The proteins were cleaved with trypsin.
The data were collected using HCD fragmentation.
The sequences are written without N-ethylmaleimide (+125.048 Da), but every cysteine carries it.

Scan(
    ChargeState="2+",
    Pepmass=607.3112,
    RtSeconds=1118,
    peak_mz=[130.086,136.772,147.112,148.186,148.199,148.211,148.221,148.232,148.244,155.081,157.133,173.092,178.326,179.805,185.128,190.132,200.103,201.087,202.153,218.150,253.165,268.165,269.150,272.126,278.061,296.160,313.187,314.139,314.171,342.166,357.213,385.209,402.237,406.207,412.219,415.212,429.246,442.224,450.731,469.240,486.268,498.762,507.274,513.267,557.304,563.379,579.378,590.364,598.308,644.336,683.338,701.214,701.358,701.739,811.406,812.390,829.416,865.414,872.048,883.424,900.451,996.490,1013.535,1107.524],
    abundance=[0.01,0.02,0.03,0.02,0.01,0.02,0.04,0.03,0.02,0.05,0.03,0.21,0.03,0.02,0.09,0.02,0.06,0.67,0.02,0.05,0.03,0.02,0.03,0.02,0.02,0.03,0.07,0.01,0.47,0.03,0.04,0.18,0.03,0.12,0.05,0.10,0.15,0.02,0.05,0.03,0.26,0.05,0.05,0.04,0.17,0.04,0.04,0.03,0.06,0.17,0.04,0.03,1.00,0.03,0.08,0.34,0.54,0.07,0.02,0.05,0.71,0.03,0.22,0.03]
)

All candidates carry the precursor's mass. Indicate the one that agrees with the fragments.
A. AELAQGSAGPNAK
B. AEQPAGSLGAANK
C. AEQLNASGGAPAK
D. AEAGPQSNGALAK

A. For the b and y ions, the match counts are 17 for A, 5 for B, 7 for C and 7 for D.

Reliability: 0.99
Matched peaks: 130.086 is y1-NH3; 147.112 is y1; 155.081 is int. GP; 157.133 is int. LA-CO; 173.092 is a2; 185.128 is int. LA; 200.103 is int. AQ; 201.087 is b2; 218.150 is y2; 296.160 is b3-H2O; 313.187 is int. LAQ; 314.171 is b3; 357.213 is a4; 385.209 is b4; 406.207 is y9-H2O²⁺; 412.219 is y4-NH3; 415.212 is y9²⁺; 429.246 is y4; 450.731 is y10²⁺; 469.240 is y5-NH3; 486.268 is y5; 498.762 is y11-NH3²⁺; 507.274 is y11²⁺; 513.267 is b5; 557.304 is y6; 598.308 is parent-H2O²⁺; 644.336 is y7; 701.358 is y8; 811.406 is y9-H2O; 812.390 is y9-NH3; 829.416 is y9; 883.424 is y10-NH3; 900.451 is y10; 1013.535 is y11